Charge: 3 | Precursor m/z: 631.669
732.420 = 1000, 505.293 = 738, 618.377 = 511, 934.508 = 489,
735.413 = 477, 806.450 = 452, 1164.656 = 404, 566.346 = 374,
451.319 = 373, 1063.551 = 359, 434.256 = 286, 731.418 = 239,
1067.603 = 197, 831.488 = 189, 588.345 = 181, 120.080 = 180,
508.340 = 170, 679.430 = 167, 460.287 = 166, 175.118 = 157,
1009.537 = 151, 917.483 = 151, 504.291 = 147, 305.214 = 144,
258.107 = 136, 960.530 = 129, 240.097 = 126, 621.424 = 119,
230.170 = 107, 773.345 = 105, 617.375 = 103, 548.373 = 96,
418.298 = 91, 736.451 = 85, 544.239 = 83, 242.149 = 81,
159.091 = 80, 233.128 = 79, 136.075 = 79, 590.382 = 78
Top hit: WETAEGVLQEALDK[TMTpro] 90%
Mods: a TMTpro tag on K14; Calculated monoisotopic mass: 1891.9852 Da; Bond coverage: 5 of 13; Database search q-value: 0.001; Protein match: Coatomer subunit epsilon (Cope, O89079); Protein positions: 232-245; Taxon: Mus musculus; Stretches of unproven order: W1-V7, Q9-A11
Fragment matches: 159.091: immonium W; 305.214: whole tag; 451.319: y1; 504.291: y6++; 566.346: y2; 679.430: y3; 773.345: b7

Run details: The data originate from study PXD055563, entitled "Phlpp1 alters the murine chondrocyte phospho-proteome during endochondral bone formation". Origin (species): Mus musculus. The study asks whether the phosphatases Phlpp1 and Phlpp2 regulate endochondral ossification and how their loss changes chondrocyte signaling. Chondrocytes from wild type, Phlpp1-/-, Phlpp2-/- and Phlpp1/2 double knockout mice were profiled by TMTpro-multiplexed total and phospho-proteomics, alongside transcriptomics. Digestion was done with trypsin. These spectra were measured on Orbitrap Fusion Lumos.